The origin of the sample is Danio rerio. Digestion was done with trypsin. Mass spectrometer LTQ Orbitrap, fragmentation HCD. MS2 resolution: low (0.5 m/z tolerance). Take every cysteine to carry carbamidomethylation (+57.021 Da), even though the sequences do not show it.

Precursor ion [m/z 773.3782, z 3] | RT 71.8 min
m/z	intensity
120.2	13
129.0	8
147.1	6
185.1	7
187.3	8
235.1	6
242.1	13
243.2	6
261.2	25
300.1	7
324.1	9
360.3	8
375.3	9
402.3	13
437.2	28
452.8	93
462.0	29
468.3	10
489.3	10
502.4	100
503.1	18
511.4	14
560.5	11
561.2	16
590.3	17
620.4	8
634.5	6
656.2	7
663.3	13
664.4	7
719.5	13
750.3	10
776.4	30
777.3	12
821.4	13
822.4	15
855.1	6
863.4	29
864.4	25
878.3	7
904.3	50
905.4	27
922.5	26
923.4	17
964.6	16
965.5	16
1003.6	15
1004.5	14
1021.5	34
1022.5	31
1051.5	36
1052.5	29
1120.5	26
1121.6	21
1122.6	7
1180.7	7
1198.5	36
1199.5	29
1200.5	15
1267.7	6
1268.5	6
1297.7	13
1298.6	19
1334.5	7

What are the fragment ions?
y1 +K at 147.1 | y2 +N at 261.2 | y4 +EV at 489.3 | y5 +T at 590.3 | y7 +GE at 776.4 | y8 +S at 863.4 | y9 +T at 964.6 | y10 +S at 1051.5 | y11 +F at 1198.5 | y12 +V at 1297.7 | b3 +HAD at 324.1 | b4 +I at 437.2 | b6 +PE at 663.3 | b7 +S at 750.3 | b8 +A at 821.4 | b9 +T at 922.5 | b9++ at 462.0 | b10 +V at 1021.5 | b10++ at 511.4 | b11 +V at 1120.5 | b11++ at 561.2 | b12 +F at 1267.7 | b12++ at 634.5 | y1-H2O at 129.0 | b9-H2O at 904.3 | b9-H2O++ at 452.8 | b10-H2O++ at 502.4 | y6 or b14-H2O++ at 719.5 | b6 isotope at 664.4 | y7 isotope at 777.3 | b9-H2O isotope at 905.4 | b9 isotope at 923.4 | y10 isotope at 1052.5 | b11 isotope at 1121.6 | y11 isotope at 1199.5

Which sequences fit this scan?
HADIPESATVVFSTSGETEVNK (prob. 99%)